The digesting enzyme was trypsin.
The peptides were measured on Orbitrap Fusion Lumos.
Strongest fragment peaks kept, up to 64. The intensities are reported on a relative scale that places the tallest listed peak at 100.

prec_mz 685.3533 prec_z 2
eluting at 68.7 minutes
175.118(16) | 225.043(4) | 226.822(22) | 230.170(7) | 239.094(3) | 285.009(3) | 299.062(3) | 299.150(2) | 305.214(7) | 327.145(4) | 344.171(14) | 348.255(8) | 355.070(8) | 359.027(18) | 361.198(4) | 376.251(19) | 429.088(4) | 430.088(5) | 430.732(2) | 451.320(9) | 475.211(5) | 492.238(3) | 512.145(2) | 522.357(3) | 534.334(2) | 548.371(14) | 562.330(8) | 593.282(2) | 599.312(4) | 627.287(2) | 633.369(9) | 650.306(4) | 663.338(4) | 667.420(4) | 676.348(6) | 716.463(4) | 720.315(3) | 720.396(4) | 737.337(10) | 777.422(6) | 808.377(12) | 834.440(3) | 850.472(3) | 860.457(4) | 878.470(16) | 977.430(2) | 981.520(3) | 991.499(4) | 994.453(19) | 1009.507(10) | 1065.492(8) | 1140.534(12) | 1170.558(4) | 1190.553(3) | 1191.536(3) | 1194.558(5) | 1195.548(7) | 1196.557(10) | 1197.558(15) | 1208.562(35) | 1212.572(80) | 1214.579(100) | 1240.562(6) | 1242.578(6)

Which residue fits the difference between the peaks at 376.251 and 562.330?
The two peaks differ by 186.079; this matches tryptophan (W), residue mass 186.079.

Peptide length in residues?
9 amino acid residues.

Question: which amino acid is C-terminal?
R, arginine.

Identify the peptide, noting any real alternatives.
  [+304.2071]-AWASGTMWR 99%

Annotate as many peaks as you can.
994.453 y8
376.251 b1
175.118 y1
878.470 b6
344.171 y2-NH3
808.377 y7
1009.507 b7
737.337 y6
633.369 b3
562.330 b2
348.255 a1
305.214 whole tag
676.348 precursor-H2O^2
777.422 b5
475.211 y3-NH3
860.457 b6-H2O
720.396 b4
991.499 b7-H2O
650.306 y5
361.198 y2
492.238 y3
850.472 a6
981.520 a7
720.315 y6-NH3
593.282 y4
534.334 a2
977.430 y8-NH3

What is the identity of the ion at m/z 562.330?
The ion at m/z 562.330 is b2, corresponding to the first 2 residues (AW), charge 1+.